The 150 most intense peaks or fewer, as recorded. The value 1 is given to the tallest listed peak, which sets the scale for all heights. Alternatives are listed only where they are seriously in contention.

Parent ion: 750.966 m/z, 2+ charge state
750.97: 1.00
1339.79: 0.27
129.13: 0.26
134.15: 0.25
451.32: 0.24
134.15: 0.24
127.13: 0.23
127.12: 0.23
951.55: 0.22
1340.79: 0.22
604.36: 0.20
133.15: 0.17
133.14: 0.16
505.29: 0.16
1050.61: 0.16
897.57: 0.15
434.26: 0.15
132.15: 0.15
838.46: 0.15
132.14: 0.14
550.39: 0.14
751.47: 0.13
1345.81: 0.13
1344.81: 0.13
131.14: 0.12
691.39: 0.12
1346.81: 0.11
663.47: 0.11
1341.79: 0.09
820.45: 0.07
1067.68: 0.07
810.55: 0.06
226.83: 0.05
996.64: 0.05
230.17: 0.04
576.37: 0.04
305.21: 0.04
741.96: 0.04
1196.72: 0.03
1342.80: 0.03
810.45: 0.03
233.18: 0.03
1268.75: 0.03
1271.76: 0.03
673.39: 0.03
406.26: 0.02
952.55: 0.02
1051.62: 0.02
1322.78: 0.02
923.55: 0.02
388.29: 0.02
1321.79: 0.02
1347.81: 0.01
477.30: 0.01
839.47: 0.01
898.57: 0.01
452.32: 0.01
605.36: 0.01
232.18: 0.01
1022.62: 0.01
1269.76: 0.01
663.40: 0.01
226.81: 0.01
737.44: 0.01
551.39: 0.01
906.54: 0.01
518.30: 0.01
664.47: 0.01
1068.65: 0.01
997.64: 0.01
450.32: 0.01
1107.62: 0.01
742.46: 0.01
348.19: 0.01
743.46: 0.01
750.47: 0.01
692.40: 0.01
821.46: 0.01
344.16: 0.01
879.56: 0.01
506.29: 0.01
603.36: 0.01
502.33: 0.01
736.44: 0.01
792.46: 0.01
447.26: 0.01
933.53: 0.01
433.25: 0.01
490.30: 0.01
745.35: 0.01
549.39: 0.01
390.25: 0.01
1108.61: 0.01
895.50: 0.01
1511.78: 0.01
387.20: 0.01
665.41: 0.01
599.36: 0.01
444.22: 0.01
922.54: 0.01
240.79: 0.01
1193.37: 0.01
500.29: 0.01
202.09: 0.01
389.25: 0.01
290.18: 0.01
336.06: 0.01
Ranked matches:
  [TMTpro]-EAVSFLVK[TMTpro] - 99%
Modifications: a TMTpro tag on the N-terminus and a TMTpro tag on K8; Theoretical neutral mass: 1499.9209 Da; Cleavages seen: 7 of 7; Source protein: Dihydrolipoyllysine-residue succinyltransferase component of 2-oxoglutarate dehydrogenase complex (sucB, Q6MJP1); Species: Bdellovibrio bacteriovorus; Observed mass: 1499.917 Da; Residues whose order the peaks leave open: none
Peaks accounted for:
ion	m/z
reporter	127.12
reporter	127.13
reporter	129.13
reporter	131.14
reporter	132.14
reporter	132.15
reporter	133.14
reporter	133.15
reporter	134.15
reporter	134.15
cleaved tag	305.21
int(SFL)	348.19
a1	406.26
b1	434.26
int(VSFL)	447.26
y1	451.32
y1 M+1	452.32
a2	477.30
b2	505.29
b2 M+1	506.29
y2	550.39
y2 M+1	551.39
a3	576.37
b3	604.36
b3 M+1	605.36
a4	663.40
y3	663.47
y3 M+1	664.47
b4-H2O	673.39
b4	691.39
b4 M+1	692.40
p-H2O(2+)	741.96
p-H2O(2+) M+1	742.46
p(2+)	750.97
p(2+) M+1	751.47
y4	810.55
b5-H2O	820.45
b5-H2O M+1	821.46
b5	838.46
b5 M+1	839.47
y5-H2O	879.56
y5	897.57
y5 M+1	898.57
a6	923.55
b6-H2O	933.53
b6	951.55
b6 M+1	952.55
y6	996.64
y6 M+1	997.64
a7	1022.62
b7	1050.61
b7 M+1	1051.62
y7	1067.68

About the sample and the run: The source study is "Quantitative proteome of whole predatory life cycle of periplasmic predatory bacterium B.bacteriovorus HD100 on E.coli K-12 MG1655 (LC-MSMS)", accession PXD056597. Derived from Bdellovibrio bacteriovorus HD100. The proteins were cleaved with trypsin. MS/MS acquired on Orbitrap Fusion Lumos.